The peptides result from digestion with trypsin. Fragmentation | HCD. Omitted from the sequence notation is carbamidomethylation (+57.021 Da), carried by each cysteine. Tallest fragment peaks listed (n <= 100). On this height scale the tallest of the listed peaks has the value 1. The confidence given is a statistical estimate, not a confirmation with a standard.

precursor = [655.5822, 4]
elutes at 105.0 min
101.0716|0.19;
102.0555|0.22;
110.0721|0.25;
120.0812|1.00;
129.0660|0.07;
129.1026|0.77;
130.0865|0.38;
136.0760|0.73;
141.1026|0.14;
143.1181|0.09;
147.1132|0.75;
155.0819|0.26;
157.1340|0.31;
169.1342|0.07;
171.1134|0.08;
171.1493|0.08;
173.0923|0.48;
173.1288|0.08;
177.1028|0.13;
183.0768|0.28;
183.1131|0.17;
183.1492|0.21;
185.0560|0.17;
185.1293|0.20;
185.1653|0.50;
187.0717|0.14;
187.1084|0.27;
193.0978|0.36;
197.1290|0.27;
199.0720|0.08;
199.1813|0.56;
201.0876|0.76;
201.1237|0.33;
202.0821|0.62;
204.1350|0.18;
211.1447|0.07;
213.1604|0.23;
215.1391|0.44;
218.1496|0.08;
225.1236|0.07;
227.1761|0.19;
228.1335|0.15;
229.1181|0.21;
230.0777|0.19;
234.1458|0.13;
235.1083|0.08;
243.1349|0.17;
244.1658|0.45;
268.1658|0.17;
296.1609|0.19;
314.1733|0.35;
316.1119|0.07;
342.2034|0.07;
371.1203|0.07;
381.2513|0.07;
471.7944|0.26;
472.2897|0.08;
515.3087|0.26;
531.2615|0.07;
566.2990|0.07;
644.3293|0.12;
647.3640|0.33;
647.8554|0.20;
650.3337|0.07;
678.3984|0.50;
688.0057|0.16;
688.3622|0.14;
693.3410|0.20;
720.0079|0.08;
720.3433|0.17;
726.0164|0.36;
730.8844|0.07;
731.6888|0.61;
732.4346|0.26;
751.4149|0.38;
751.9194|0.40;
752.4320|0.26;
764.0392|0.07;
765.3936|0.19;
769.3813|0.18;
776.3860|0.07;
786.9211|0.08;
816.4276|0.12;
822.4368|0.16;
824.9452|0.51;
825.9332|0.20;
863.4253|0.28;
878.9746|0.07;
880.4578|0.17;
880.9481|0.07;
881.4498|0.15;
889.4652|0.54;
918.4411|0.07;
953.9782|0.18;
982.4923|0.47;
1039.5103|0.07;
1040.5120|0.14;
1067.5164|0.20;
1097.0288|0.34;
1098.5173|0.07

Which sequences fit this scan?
{"EALIDNGEEFSGRGN[Deamidated]SPISQRITK": "almost certain, 99%"}

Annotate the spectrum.
101.0716: imm Q
102.0555: a_1
120.0812: imm F
129.1026: y_1-H2O
130.0865: y_1-NH3
147.1132: y_1
173.0923: a_2
183.0768: b_2-H2O
201.0876: b_2
296.1609: b_3-H2O
314.1733: b_3
316.1119: GEE internal
342.2034: LID internal
471.7944: y_8 2+
515.3087: y_9 2+
693.3410: y_19 3+
731.6888: y_20 3+
732.4346: y_6
751.4149: y_14 2+
751.9194: y_14 2+ iso1
769.3813: y_21 3+
816.4276: y_15-NH3 2+
824.9452: y_15 2+
880.4578: y_16-H2O 2+
880.9481: y_16-NH3 2+
889.4652: y_16 2+
953.9782: y_17 2+
982.4923: y_18 2+
1039.5103: y_19 2+
1097.0288: y_20 2+